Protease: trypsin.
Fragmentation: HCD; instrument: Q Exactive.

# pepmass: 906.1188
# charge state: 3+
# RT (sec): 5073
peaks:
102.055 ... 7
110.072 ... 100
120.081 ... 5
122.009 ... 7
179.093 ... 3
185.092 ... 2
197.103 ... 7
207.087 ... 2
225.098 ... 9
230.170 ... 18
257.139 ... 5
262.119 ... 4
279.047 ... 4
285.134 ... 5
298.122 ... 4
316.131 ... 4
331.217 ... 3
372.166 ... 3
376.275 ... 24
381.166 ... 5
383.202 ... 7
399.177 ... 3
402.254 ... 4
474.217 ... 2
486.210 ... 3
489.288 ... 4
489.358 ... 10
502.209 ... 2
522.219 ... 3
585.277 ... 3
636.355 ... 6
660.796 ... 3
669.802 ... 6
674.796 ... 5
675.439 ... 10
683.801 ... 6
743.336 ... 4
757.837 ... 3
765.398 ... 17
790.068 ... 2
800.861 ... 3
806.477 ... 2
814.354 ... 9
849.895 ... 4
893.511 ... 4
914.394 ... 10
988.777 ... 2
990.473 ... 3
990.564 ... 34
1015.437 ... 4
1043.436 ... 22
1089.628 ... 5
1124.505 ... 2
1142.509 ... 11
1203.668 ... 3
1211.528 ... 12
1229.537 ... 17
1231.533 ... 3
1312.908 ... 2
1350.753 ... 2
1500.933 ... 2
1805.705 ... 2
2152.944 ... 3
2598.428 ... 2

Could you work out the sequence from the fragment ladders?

Precursor neutral mass is 2715.335 Da (m/z 906.1188, charge state 3+).

y ladder, starting at 19.018 for water plus a proton, read from the C-terminus:
y1 376.275: +357.257 = K(+229.16)
y2 489.358: +113.083 = L/I
y3 675.439: +186.081 = W
y4 806.477: +131.038 = M
y5 893.511: +87.034 = S
y6 990.564: +97.053 = P
y7 1089.628: +99.064 = V
y8 1203.668: +114.040 = N
y9 1350.753: +147.085 = F
Between the last y ion and the whole peptide (MH+): 1365.59 = an open gap

b series, reading in from the N-terminus, initial value a proton (1.007):
b1 331.217: +330.210 = T with the terminal +229.16
b2 402.254: +71.037 = A
b3 489.288: +87.034 = S
b4 636.355: +147.067 = F
b5 765.398: +129.043 = E
b6 914.394: +148.996 = C(+45.99)
b7 1043.436: +129.042 = E
b8 1142.509: +99.073 = V
b9 1229.537: +87.028 = S

The complement of y 1350.753 lies 137.06 from b 1229.537: H

Match = [TMT6plex]-TASFEC[Methylthio]EVSHFNVPSMWLK[TMT6plex], mass (calc.) = 2715.326 Da. Caveat: nothing in these steps tells L from I.

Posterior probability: 99%
What each peak is: 102.055 [immonium E]; 110.072 [immonium H]; 120.081 [immonium F]; 185.092 [internal-PS]; 197.103 [internal-SH-CO]; 207.087 [internal-SH-H2O]; 225.098 [internal-SH]; 230.170 [intact tag]; 257.139 [internal-HF-CO]; 262.119 [internal-FN]; 279.047 [internal-EC[Methylthio]]; 285.134 [internal-HF]; 298.122 [internal-PSM-H2O]; 316.131 [internal-PSM]; 331.217 [b1]; 372.166 [internal-SHF]; 376.275 [y1]; 399.177 [internal-HFN]; 402.254 [b2]; 486.210 [internal-SHFN]; 489.288 [b3]; 489.358 [y2]; 502.209 [internal-PSMW]; 636.355 [b4]; 674.796 [b10-H2O(2+)]; 675.439 [y3]; 683.801 [b10(2+)]; 765.398 [b5]; 806.477 [y4]; 814.354 [b12(2+)]; 893.511 [y5]; 914.394 [b6]; 990.564 [y6]; 1015.437 [a7]; 1043.436 [b7]; 1089.628 [y7]; 1142.509 [b8]; 1203.668 [y8]; 1211.528 [b9-H2O]; 1229.537 [b9]; 1350.753 [y9]